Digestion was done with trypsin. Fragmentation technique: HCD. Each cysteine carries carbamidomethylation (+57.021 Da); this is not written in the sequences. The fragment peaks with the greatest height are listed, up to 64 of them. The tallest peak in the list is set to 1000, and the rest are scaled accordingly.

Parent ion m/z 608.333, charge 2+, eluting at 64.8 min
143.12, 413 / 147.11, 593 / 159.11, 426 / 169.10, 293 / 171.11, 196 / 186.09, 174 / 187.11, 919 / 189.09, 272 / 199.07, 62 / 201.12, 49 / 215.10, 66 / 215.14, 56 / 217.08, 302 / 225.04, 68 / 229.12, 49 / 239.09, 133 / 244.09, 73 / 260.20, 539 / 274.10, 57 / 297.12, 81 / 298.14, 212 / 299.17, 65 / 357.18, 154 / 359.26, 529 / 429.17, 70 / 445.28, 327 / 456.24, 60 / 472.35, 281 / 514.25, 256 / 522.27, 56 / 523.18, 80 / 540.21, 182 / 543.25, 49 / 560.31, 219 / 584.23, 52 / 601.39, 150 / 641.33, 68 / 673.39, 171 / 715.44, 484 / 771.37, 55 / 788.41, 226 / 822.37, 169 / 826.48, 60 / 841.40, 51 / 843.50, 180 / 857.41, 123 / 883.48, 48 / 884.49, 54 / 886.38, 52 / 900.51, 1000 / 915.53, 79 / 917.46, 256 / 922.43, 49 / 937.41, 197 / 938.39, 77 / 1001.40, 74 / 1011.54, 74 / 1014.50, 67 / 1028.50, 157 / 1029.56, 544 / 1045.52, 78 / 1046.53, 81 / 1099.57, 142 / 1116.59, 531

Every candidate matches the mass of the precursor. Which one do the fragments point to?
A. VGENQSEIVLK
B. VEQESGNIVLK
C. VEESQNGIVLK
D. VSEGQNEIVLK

Result: D, VSEGQNEIVLK.

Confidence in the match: near certain
Peak labels:
147.11: y1 +K
260.20: y2 +L
359.26: y3 +V
472.35: y4 +I
601.39: y5 +E
715.44: y6 +N
843.50: y7 +Q
900.51: y8 +G
1029.56: y9 +E
1116.59: y10 +S
187.11: b2 +VS
883.48: y8-NH3
1011.54: y9-H2O
1099.57: y10-NH3
169.10: b2-H2O
298.14: b3-H2O
159.11: a2
186.09: int GQ
189.09: int SE-CO
199.07: int SE-H2O
217.08: int SE
244.09: int NE
274.10: int SEG
357.18: int NEI
429.17: int EGQN
456.24: int NEIV
884.49: y8-NH3 M+1
Further peaks fit a co-eluting peptide: AVQEDLDGQIK [z=2] - b2 171.11, b3 299.17, y4 445.28, y5 560.31, y6 673.39, y7 788.41, y8 917.46, y9 1045.52